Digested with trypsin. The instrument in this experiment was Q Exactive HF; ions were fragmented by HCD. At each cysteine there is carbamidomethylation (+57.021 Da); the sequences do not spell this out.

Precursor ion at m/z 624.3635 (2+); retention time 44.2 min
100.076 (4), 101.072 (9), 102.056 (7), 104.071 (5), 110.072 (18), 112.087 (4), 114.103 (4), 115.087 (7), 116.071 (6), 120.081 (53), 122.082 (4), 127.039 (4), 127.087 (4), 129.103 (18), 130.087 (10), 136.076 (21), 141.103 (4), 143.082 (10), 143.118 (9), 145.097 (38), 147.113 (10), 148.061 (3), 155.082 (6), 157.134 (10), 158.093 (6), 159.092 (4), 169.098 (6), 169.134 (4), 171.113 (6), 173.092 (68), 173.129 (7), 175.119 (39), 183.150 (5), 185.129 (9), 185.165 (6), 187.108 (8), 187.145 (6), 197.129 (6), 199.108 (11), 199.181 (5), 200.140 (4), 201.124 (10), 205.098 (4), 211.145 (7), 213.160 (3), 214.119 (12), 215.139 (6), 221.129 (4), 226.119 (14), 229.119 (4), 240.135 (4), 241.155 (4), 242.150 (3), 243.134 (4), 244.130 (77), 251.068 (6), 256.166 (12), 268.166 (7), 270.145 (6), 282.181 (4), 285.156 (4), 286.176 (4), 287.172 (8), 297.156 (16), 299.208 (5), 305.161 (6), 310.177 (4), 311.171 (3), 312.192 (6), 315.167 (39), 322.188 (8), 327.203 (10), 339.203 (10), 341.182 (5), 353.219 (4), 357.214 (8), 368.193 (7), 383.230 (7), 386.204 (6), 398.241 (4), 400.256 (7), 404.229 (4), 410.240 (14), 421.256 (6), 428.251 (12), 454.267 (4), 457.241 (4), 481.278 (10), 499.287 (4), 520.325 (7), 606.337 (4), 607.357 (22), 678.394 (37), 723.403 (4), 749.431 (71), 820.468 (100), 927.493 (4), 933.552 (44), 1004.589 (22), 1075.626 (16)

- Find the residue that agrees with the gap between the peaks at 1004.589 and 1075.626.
  Peak-to-peak difference 71.037; matches alanine (A), residue mass 71.037.

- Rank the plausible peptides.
  1) TAAALAAGSIVFR (99%)

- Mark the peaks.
  - 112.087: imm(R-NH3)
- 115.087: int(AA-CO)
- 120.081: imm(F)
- 143.082: int(AA)
- 145.097: a2
- 155.082: b2-H2O
- 157.134: int(AL-CO)
- 158.093: y1-NH3
- 173.092: b2
- 173.129: int(SI-CO)
- 175.119: y1
- 185.129: int(AL)
- 185.165: int(IV-CO)
- 201.124: int(SI)
- 213.160: int(IV)
- 214.119: int(AAA)
- 226.119: b3-H2O
- 244.130: b3
- 256.166: int(AAL)
- 287.172: a4
- 297.156: b4-H2O
- 305.161: y2-NH3
- 315.167: b4
- 322.188: y2
- 327.203: int(AAAL)
- 357.214: int(GSIV)
- 400.256: a5
- 404.229: y3-NH3
- 410.240: b5-H2O
- 421.256: y3
- 428.251: b5
- 481.278: b6-H2O
- 499.287: b6
- 678.394: y6
- 749.431: y7
- 820.468: y8
- 933.552: y9
- 1004.589: y10
- 1075.626: y11